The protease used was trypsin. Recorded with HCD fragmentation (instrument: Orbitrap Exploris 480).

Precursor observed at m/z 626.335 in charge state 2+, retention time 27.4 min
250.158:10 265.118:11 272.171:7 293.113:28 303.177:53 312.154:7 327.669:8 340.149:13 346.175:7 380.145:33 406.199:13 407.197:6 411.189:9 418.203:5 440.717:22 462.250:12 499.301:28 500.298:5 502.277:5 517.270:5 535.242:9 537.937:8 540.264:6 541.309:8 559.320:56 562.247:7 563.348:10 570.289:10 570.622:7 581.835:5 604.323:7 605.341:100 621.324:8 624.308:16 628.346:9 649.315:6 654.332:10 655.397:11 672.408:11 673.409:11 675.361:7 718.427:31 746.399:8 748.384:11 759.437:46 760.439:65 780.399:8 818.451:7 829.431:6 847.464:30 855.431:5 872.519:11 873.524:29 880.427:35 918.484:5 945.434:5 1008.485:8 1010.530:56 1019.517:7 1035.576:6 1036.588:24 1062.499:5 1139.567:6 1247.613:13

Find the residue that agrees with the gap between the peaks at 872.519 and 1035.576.
For a gap of 163.057, the match is tyrosine (Y), with residue mass 163.063.

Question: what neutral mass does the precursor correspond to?
1250.655 Da, obtained as 2 × (m/z − 1.00728).

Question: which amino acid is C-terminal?
That is arginine (R).

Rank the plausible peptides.
* SEYISIPSLSR: 99%

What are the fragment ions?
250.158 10 ?
265.118 11 ?
272.171 7 ?
293.113 28 ?
303.177 53 ?
312.154 7 ?
327.669 8 ?
340.149 13 ?
346.175 7 ?
380.145 33 b3
406.199 13 ?
407.197 6 ?
411.189 9 ?
418.203 5 ?
440.717 22 ?
462.250 12 ?
499.301 28 ?
500.298 5 ?
502.277 5 ?
517.270 5 ?
535.242 9 ?
537.937 8 ?
540.264 6 ?
541.309 8 y5-H2O
559.320 56 y5
562.247 7 b5-H2O
563.348 10 ?
570.289 10 ?
570.622 7 ?
581.835 5 ?
604.323 7 ?
605.341 100 ?
621.324 8 ?
624.308 16 ?
628.346 9 ?
649.315 6 ?
654.332 10 ?
655.397 11 ?
672.408 11 y6
673.409 11 ?
675.361 7 ?
718.427 31 ?
746.399 8 ?
748.384 11 ?
759.437 46 y7
760.439 65 ?
780.399 8 ?
818.451 7 ?
829.431 6 ?
847.464 30 ?
855.431 5 ?
872.519 11 y8
873.524 29 ?
880.427 35 ?
918.484 5 ?
945.434 5 ?
1008.485 8 ?
1010.530 56 ?
1019.517 7 ?
1035.576 6 y9
1036.588 24 ?
1062.499 5 ?
1139.567 6 ?
1247.613 13 ?

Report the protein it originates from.
Uncharacterized protein (MXAN_7136, Q1CWH4), residues 243 to 253.

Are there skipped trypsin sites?
Zero missed sites.

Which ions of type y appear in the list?
y5, y6, y7, y8 and y9.

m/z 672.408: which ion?
m/z 672.408 represents y6, namely the last 6 residues (IPSLSR), charge 1+.